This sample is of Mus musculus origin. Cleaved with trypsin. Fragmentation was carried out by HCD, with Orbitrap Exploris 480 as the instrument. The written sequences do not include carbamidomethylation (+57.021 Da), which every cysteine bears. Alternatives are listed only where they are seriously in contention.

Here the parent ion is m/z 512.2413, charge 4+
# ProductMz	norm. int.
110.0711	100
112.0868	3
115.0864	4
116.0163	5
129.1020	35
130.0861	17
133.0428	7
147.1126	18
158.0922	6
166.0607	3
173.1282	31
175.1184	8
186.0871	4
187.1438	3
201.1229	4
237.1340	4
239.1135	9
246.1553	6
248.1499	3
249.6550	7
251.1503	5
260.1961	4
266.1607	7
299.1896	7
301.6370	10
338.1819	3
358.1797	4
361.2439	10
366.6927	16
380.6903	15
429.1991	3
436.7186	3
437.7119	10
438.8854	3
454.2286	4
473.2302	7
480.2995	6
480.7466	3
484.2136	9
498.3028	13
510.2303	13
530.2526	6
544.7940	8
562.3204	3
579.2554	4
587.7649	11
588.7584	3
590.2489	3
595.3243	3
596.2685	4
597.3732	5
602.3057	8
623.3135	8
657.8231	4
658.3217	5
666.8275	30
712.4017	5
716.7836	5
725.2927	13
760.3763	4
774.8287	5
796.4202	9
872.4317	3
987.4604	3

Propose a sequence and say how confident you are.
{"HKEDLHNANDCDVHTLK": "very strong"}

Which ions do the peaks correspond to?
110.0711 immonium H, 129.1020 y1-H2O, 130.0861 y1-NH3, 133.0428 immonium C(cam), 147.1126 y1, 158.0922 int(NA-CO), 186.0871 int(NA), 237.1340 int(VH), 239.1135 int(HT), 248.1499 b2-H2O, 249.6550 y4^2+, 251.1503 int(LH), 260.1961 y2, 266.1607 b2, 299.1896 y5^2+, 338.1819 int(VHT), 361.2439 y3, 380.6903 b6^2+, 429.1991 b7-NH3^2+, 436.7186 y7^2+, 437.7119 b7^2+, 473.2302 b8^2+, 498.3028 y4, 510.2303 b4, 530.2526 b9^2+, 579.2554 b10-NH3^2+, 587.7649 b10^2+, 597.3732 y5, 623.3135 b5, 712.4017 y6, 716.7836 b12-NH3^2+, 725.2927 b12^2+, 760.3763 b6, 774.8287 b13^2+, 872.4317 y7, 987.4604 y8